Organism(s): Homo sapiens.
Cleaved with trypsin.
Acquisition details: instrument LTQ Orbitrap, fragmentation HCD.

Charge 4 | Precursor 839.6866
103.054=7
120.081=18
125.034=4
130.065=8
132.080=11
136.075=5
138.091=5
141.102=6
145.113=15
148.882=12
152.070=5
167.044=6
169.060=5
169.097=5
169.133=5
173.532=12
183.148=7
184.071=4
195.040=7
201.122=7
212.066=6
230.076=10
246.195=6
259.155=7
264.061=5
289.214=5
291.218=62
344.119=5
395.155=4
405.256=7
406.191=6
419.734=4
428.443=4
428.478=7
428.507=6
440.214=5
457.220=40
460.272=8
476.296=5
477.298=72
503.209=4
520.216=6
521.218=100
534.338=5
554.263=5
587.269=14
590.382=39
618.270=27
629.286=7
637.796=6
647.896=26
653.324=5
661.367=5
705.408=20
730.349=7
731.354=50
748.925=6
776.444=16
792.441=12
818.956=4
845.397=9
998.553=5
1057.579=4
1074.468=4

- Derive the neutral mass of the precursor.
  In daltons, 3354.717, from (m/z − 1.00728) × 4.

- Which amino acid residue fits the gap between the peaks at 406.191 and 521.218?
  Spacing 115.027 -> aspartate (D), residue mass 115.027.

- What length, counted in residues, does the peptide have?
  Residue count: 26.

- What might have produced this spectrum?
  [iTRAQ4plex]-NM[Oxidation]DPLNDNVTSLLNASSDK[iTRAQ4plex]FVADLWK[iTRAQ4plex]
Confidence in the match: 99%

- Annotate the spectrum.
  Imm-F = 120.081, int VT = 201.122, int ND = 230.076, b1 = 259.155, y1 = 291.218, int NDN = 344.119, b2 = 406.191, int DPLN = 440.214, b3-CH4SO = 457.220, y2-NH3 = 460.272, y2 = 477.298, b3-H2O = 503.209, b3 = 521.218, int PLNDN = 554.263, y3 = 590.382, b4 = 618.270, y8++ = 647.896, int PLNDNV = 653.324, y4 = 705.408, b5 = 731.354, y10++ = 748.925, y5 = 776.444, y11++ = 792.441, y12-H2O++ = 818.956, b6 = 845.397, b8 = 1074.468

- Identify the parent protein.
  Myosin-11 (MYH11, P35749), residues 595 to 620.